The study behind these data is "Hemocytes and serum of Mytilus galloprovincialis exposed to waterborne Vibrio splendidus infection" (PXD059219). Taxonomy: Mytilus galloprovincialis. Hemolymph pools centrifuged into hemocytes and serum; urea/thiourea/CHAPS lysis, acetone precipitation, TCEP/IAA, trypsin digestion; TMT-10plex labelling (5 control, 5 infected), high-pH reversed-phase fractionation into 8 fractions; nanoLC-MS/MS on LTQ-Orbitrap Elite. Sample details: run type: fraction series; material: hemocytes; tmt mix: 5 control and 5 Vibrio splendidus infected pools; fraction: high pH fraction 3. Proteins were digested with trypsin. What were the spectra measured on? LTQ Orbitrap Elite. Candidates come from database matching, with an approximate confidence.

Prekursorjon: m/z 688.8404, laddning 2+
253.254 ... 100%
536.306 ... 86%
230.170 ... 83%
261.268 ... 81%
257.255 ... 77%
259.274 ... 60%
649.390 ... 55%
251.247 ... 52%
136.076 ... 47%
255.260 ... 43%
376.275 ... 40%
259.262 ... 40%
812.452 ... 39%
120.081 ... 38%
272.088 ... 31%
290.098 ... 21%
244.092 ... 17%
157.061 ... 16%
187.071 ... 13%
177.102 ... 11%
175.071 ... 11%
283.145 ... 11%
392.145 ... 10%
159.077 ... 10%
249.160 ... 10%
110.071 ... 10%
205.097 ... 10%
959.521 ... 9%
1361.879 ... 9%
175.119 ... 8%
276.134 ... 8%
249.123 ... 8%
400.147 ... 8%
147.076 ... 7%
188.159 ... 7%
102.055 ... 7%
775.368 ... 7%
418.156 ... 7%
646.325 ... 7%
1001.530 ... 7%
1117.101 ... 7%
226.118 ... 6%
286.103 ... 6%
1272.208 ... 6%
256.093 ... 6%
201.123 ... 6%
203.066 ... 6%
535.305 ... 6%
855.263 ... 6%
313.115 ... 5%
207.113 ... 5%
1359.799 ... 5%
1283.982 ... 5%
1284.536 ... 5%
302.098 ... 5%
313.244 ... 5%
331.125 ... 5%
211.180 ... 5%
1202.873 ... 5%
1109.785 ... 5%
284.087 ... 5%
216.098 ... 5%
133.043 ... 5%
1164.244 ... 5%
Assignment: SSDAGFYIC[Carbamidomethyl]K[TMT6plex]
ID confidence: almost certain
Modified residues: carbamidomethylation on C9 and a TMT 6/10/11-plex tag on K10
Elemental formula: C58[13C]4H94N13[15N]O19S
Monoisotopic mass: 1375.6645 Da
Backbone bonds with an ion: 7 of 9
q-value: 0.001
Measured neutral mass: 1375.666 Da
Residues the ladder does not order: A4-G5
Peak assignments: F immonium at 120.081 | C(cam) immonium at 133.043 | Y immonium at 136.076 | a2 at 147.076 | b2-H2O at 157.061 | b2 at 175.071 | intact tag at 230.170 | int. DAG at 244.092 | b3-H2O at 272.088 | int. AGF at 276.134 | b3 at 290.098 | int. SDAG at 331.125 | y1 at 376.275 | b5-H2O at 400.147 | b5 at 418.156 | y2 at 536.306 | y3 at 649.390 | y4 at 812.452 | y5 at 959.521